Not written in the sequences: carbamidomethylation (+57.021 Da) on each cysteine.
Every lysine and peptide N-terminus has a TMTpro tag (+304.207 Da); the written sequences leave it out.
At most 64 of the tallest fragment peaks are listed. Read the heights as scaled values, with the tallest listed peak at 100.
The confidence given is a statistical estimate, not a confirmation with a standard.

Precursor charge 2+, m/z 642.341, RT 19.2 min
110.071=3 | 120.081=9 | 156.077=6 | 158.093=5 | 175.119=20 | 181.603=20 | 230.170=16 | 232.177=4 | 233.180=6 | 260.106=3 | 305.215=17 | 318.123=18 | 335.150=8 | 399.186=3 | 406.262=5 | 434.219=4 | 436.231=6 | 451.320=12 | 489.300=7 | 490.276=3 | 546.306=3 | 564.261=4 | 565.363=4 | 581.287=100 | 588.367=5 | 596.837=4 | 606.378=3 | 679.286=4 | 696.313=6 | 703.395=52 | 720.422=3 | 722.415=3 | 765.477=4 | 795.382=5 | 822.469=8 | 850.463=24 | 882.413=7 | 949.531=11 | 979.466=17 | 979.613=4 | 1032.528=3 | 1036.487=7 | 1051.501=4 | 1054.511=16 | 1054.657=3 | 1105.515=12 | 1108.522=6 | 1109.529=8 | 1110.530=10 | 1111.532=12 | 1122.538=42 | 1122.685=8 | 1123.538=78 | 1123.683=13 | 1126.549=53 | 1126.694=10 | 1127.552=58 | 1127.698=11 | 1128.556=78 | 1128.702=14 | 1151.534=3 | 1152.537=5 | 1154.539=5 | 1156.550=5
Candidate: PSVDFVCR
Posterior probability: 99%
Monoisotopic mass: 1282.6664 Da; Explained intensity: 35%; Precursor neutral mass: 1282.667 Da
Fragment assignments:
110.071=3 [unknown] | 120.081=9 [imm F] | 156.077=6 [unknown] | 158.093=5 [y1-NH3] | 175.119=20 [y1] | 181.603=20 [unknown] | 230.170=16 [unknown] | 232.177=4 [unknown] | 233.180=6 [unknown] | 260.106=3 [unknown] | 305.215=17 [whole tag] | 318.123=18 [y2-NH3] | 335.150=8 [y2] | 399.186=3 [unknown] | 406.262=5 [unknown] | 434.219=4 [y3] | 436.231=6 [unknown] | 451.320=12 [unknown] | 489.300=7 [b2] | 490.276=3 [unknown] | 546.306=3 [unknown] | 564.261=4 [y4-NH3] | 565.363=4 [unknown] | 581.287=100 [y4] | 588.367=5 [b3] | 596.837=4 [unknown] | 606.378=3 [unknown] | 679.286=4 [y5-NH3] | 696.313=6 [y5] | 703.395=52 [b4] | 720.422=3 [unknown] | 722.415=3 [unknown] | 765.477=4 [unknown] | 795.382=5 [y6] | 822.469=8 [a5] | 850.463=24 [b5] | 882.413=7 [y7] | 949.531=11 [b6] | 979.466=17 [unknown] | 979.613=4 [unknown] | 1032.528=3 [unknown] | 1036.487=7 [unknown] | 1051.501=4 [unknown] | 1054.511=16 [unknown] | 1054.657=3 [unknown] | 1105.515=12 [unknown] | 1108.522=6 [unknown] | 1109.529=8 [unknown] | 1110.530=10 [unknown] | 1111.532=12 [unknown] | 1122.538=42 [unknown] | 1122.685=8 [unknown] | 1123.538=78 [unknown] | 1123.683=13 [unknown] | 1126.549=53 [unknown] | 1126.694=10 [unknown] | 1127.552=58 [unknown] | 1127.698=11 [unknown] | 1128.556=78 [unknown] | 1128.702=14 [unknown] | 1151.534=3 [unknown] | 1152.537=5 [unknown] | 1154.539=5 [unknown] | 1156.550=5 [unknown]

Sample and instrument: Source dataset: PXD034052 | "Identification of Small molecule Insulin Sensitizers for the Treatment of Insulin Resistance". The sample comes from Mus musculus. Sample conditions: multiplex: pooled TMTpro-16plex channels of mixed experimental conditions. The digest was prepared with trypsin. Instrument = Orbitrap Eclipse; fragmentation = HCD.